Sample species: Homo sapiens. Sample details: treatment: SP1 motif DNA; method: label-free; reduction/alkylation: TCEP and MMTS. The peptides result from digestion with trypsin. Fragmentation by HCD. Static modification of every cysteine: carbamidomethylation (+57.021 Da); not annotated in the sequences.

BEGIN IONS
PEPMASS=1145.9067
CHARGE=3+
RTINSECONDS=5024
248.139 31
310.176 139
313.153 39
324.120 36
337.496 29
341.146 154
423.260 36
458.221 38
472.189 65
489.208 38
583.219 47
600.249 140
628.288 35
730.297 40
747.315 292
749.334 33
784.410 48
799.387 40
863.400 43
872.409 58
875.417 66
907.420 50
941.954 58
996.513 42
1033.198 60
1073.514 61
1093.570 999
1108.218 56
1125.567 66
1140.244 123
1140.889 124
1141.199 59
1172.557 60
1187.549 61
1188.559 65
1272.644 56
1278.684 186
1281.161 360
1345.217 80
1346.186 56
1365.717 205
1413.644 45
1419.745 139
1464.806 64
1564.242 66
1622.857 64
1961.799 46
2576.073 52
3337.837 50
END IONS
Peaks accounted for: y2 at 310.176; a3 at 313.153; b3-NH3 at 324.120; b3 at 341.146; y3 at 423.260; b4 at 472.189; b5-NH3 at 583.219; b5 at 600.249; b6-NH3 at 730.297; b6 at 747.315; b13-NH3²⁺ at 749.334; b15-NH3²⁺ at 863.400; b7 at 875.417; b16²⁺ at 907.420; b17-H2O²⁺ at 941.954; y9 at 996.513; y10 at 1093.570; precursor-NH3³⁺ at 1140.244; b10 at 1187.549; b10 iso1 at 1188.559; y25-NH3²⁺ at 1272.644; y12 at 1278.684; y25²⁺ at 1281.161; y26²⁺ at 1345.217; y13 at 1365.717; b12 at 1413.644; y14 at 1464.806; y16 at 1622.857
Putative IDs:
1) NPEMQFKPNTPETVEASAVSGKPPNGFSAIYK, 90%
Modified residues: none
Matched intensity: 75%
Bonds covered: 15 of 31
From protein: BCL-6 corepressor (BCOR, Q6W2J9)
Position in protein: 119-150
Neutral mass: 3434.698 Da
Order not shown by the fragments: N1-E3, P8-T10, P11-E12, T13-A16, S17-A18, G21-K22, P24-A29, Y31-K32